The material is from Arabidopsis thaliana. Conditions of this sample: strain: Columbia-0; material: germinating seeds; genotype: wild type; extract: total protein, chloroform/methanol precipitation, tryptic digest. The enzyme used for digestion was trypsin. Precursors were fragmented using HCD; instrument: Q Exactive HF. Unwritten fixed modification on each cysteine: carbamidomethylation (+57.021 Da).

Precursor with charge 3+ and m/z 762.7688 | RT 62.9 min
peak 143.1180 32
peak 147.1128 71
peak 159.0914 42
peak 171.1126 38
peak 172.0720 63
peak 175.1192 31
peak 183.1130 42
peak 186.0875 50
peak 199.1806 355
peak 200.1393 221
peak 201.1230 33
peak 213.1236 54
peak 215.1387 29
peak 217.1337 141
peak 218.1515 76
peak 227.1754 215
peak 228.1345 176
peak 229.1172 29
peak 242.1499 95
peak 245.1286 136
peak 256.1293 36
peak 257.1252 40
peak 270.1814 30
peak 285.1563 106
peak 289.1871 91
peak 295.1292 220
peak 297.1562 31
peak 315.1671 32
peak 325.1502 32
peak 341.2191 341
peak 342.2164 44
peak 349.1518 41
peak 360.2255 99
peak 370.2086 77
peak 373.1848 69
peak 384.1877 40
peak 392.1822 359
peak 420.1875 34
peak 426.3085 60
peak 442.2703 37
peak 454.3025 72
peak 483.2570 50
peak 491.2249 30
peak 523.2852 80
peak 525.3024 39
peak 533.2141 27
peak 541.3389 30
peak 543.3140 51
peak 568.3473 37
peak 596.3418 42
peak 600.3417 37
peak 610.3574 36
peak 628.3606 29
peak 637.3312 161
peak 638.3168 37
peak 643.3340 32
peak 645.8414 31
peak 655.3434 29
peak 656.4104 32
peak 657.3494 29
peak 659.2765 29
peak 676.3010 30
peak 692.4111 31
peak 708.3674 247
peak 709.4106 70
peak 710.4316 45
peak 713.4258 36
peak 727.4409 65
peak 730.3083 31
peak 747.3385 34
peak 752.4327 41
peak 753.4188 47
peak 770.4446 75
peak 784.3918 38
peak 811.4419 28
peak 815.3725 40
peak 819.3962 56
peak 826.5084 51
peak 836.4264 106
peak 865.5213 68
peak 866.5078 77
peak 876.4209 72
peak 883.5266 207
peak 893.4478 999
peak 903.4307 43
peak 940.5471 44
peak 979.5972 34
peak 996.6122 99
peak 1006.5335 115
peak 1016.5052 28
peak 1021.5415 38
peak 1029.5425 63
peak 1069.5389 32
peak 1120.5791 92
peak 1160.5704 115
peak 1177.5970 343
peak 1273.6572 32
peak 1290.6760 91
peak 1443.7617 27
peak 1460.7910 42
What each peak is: 147.1128 = y1; 218.1515 = y2; 289.1871 = y3; 360.2255 = y4; 523.2852 = y5; 637.3312 = y6; 708.3674 = y7; 836.4264 = y8; 893.4478 = y9; 1006.5335 = y10; 1120.5791 = y11; 1177.5970 = y12; 1290.6760 = y13; 645.8414 = y13^2; 1460.7910 = y15; 227.1754 = b2; 341.2191 = b3; 454.3025 = b4; 541.3389 = b5; 628.3606 = b6; 727.4409 = b7; 826.5084 = b8; 883.5266 = b9; 996.6122 = b10; 200.1393 = y2-H2O; 201.1230 = y2-NH3; 342.2164 = y4-H2O; 819.3962 = y8-NH3; 876.4209 = y9-NH3; 1160.5704 = y12-NH3; 1273.6572 = y13-NH3; 1443.7617 = y15-NH3; 610.3574 = b6-H2O; 865.5213 = b9-H2O; 866.5078 = b9-NH3; 199.1806 = a2; 426.3085 = a4; 143.1180 = int GL-CO; 171.1126 = int GL; 172.0720 = int GN; 186.0875 = int GQ; 228.1345 = int IN; 257.1252 = int GQA; 270.1814 = int VGL; 285.1563 = int IGN; 297.1562 = int NIS-H2O; 315.1671 = int NIS; 349.1518 = int ANY; 370.2086 = int IGQA; 420.1875 = int ANYA
Rank 1: IINISSVVGLIGNIGQANYAAAK, firm
PTMs: none
Precursor mass error: +4.5 ppm
Observed mass: 2285.285 Da
Residues the ladder does not order: none